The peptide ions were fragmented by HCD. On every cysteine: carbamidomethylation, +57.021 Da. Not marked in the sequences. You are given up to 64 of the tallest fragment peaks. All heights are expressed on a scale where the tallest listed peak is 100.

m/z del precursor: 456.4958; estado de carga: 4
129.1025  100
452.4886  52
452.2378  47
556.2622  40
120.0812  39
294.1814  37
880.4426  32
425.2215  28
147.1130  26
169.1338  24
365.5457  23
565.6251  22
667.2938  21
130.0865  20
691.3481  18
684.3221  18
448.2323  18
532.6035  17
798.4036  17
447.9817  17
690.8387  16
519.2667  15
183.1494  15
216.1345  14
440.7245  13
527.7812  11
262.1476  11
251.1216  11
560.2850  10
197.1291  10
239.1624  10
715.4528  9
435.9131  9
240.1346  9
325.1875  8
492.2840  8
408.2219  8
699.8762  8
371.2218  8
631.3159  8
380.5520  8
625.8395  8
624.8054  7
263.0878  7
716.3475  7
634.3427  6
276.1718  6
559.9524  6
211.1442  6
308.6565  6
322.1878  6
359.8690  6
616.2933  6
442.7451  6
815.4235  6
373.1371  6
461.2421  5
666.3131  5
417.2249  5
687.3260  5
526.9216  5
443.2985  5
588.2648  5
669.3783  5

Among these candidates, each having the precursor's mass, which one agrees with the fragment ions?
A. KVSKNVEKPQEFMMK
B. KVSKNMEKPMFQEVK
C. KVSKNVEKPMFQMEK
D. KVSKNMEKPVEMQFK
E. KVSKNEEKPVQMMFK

It is E, KVSKNEEKPVQMMFK. Looking at matched b and y ions, we get 8 for A, 6 for B, 6 for C, 7 for D and 15 for E.

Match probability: 0.99
Matched peaks: 129.1025 is y1-H2O, 452.4886 is p-NH3++++ M+1, 452.2378 is p-NH3++++, 556.2622 is y4, 120.0812 is imm F, 294.1814 is y2, 880.4426 is y7, 425.2215 is y3, 147.1130 is y1, 169.1338 is internal PV-CO, 565.6251 is y14+++, 667.2938 is y5-NH3, 130.0865 is y1-NH3, 684.3221 is y5, 532.6035 is y13+++, 798.4036 is y13++, 690.8387 is y11++, 216.1345 is internal SK, 440.7245 is y7++, 560.2850 is y9-H2O++, 197.1291 is internal PV, 325.1875 is internal PVQ, 699.8762 is b12++, 380.5520 is b10+++, 625.8395 is b11-NH3++, 624.8054 is y10-H2O++, 263.0878 is internal MM, 276.1718 is y2-H2O, 211.1442 is b2-NH3, 815.4235 is b7, 373.1371 is internal NEE, 443.2985 is b4